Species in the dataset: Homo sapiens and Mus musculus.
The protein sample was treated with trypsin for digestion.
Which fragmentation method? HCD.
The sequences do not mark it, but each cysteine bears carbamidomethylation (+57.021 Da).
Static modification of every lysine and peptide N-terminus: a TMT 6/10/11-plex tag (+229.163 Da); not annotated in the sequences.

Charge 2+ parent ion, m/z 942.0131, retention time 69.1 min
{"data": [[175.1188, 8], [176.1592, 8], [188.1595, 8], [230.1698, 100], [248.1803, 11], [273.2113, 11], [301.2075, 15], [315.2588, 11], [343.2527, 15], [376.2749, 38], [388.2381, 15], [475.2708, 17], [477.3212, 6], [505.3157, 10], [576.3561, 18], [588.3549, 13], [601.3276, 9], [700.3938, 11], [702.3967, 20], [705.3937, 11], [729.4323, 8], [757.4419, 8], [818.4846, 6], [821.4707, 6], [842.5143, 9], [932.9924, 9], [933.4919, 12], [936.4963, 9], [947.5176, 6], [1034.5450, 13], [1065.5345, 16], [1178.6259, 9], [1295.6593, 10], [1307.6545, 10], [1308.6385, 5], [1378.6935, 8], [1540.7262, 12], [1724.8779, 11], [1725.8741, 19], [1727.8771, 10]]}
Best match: ASSLNFSEIEAEK (confidence 0.99)
Mods: only the fixed ones | Formula: C77[13C]8H137N17[15N]2O28 | Error: +1.4 ppm | Matched intensity: 68% | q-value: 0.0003 | Neutral mass: 1882.012 Da | Termini: one end was not made by the enzyme
Annotated peaks:
mz,ion
230.1698,cleaved tag
273.2113,a(1)
301.2075,b(1)
376.2749,y(1)
388.2381,b(2)
475.2708,b(3)
505.3157,y(2)
576.3561,y(3)
588.3549,b(4)
702.3967,b(5)
705.3937,y(4)
818.4846,y(5)
932.9924,prec-H2O^2
933.4919,prec-NH3^2
936.4963,b(7)
947.5176,y(6)
1034.5450,y(7)
1065.5345,b(8)
1178.6259,b(9)
1295.6593,y(9)
1307.6545,b(10)
1378.6935,b(11)